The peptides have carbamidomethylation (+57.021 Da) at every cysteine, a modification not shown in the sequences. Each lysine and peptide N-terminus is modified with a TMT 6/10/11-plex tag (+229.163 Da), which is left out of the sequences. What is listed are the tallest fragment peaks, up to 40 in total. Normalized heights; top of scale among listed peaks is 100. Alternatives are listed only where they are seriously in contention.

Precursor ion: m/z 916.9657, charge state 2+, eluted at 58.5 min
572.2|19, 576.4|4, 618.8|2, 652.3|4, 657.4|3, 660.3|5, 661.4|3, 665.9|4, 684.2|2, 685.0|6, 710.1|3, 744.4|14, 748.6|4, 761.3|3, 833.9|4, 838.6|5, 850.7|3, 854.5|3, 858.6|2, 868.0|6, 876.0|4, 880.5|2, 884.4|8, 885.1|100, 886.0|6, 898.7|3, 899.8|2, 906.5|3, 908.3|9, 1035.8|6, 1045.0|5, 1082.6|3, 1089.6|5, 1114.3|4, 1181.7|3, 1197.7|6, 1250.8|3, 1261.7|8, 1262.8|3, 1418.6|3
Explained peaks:
| m/z | ion |
|---|---|
| 572.2 | b3 |
| 744.4 | b5 |
| 908.3 | prec-H2O++ |
| 1261.7 | y9 |
| 1089.6 | y7 |
| 652.3 | y3 |
| 1181.7 | b9 |
| 1082.6 | b8 |
| 1262.8 | y9 13C |
| 858.6 | b6 |
Candidates, best first:
#1 QVDGDNSHVEM[Oxidation]K - 0.90
Molecular formula: C70[13C]8H127N19[15N]2O27S | Mass error: +1.5 ppm | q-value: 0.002 | Source protein: Transferrin receptor protein 1 (TFRC, P02786) | Location: 28-39 | Species: Homo sapiens | Stretches of unproven order: Q1-D3, G4-D5, S7-H8, E10-K12

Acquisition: The sample is from Homo sapiens. The study used BioID2 proximity labeling in intact cells to find proteins that selectively interact with the GTP-bound (active) form of Gαi1. Biotinylated proteins from cells expressing BioID2-tagged Gαi1 constructs, including a constitutively active mutant, were compared by TMT 10-plex quantitative proteomics. All conditions are multiplexed in one pooled, fractionated sample. Cleaved with trypsin. These are CID spectra acquired on Orbitrap Fusion. Fragment masses are of low resolution, good to about 0.5 m/z.